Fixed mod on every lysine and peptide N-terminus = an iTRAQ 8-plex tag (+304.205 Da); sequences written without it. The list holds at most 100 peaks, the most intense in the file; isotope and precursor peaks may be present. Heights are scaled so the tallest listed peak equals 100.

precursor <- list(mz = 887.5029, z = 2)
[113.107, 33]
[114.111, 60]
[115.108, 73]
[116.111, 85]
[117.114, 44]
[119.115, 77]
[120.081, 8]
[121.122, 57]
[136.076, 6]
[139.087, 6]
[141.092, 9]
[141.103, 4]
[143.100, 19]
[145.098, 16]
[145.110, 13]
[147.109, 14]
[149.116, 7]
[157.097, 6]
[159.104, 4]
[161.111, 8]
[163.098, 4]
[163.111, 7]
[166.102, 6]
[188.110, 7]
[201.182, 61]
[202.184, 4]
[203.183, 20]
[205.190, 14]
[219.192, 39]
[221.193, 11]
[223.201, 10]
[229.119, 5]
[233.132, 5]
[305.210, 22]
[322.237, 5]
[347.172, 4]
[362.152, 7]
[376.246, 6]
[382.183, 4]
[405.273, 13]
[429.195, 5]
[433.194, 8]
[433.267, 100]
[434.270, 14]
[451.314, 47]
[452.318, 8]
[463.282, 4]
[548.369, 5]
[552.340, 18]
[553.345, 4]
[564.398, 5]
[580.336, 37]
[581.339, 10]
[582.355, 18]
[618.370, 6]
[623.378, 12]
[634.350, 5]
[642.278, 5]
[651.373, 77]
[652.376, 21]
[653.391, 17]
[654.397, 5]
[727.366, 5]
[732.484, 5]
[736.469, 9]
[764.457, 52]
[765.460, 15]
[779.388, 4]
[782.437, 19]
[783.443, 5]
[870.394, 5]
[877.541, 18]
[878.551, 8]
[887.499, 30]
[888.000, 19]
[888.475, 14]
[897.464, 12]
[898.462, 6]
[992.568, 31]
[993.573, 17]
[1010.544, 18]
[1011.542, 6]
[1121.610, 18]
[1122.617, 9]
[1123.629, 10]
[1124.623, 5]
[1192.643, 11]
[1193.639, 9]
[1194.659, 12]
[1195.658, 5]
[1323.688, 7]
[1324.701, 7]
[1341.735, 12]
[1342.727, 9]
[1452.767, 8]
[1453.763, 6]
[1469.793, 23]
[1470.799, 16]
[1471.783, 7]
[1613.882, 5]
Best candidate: QFAILDEAMK
Confidence: firm
Mods: only the fixed ones
Monoisotopic mass: 1772.9956 Da
Matched intensity: 72%
Cleavages seen: 9 of 9
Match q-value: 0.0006
Protein's organism: Bos taurus
Observed mass: 1772.991 Da
Stretches of unproven order: none
Fragment assignments: 113.11 [tag reporter], 114.11 [tag reporter], 115.11 [tag reporter], 116.11 [tag reporter], 117.11 [tag reporter], 119.12 [tag reporter], 121.12 [tag reporter], 229.12 [int. LD], 305.21 [whole tag], 405.27 [a1+], 429.20 [int. LDEA], 433.27 [b1+], 434.27 [b1+ M+1], 451.31 [y1+], 452.32 [y1+ M+1], 552.34 [a2+], 553.35 [a2+ M+1], 580.34 [b2+], 581.34 [b2+ M+1], 582.36 [y2+], 623.38 [a3+], 634.35 [b3-NH3+], 651.37 [b3+], 652.38 [b3+ M+1], 653.39 [y3+], 654.40 [y3+ M+1], 764.46 [b4+], 765.46 [b4+ M+1], 782.44 [y4+], 783.44 [y4+ M+1], 877.54 [b5+], 878.55 [b5+ M+1], 887.50 [precursor++], 888.00 [precursor++ M+1], 897.46 [y5+], 898.46 [y5+ M+1], 992.57 [b6+], 993.57 [b6+ M+1], 1010.54 [y6+], 1011.54 [y6+ M+1], 1121.61 [b7+], 1122.62 [b7+ M+1], 1123.63 [y7+], 1124.62 [y7+ M+1], 1192.64 [b8+], 1193.64 [b8+ M+1], 1194.66 [y8+], 1195.66 [y8+ M+1], 1323.69 [b9+], 1324.70 [b9+ M+1], 1341.74 [y9+], 1342.73 [y9+ M+1]

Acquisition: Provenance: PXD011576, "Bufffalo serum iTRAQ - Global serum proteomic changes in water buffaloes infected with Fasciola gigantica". Sampled organism(s): Bos taurus. Sample details: material: serum; extract: abundant protein depletion (ProteoMiner), tryptic peptides. The proteins were cleaved with trypsin. Spectra were recorded on LTQ Orbitrap using HCD fragmentation.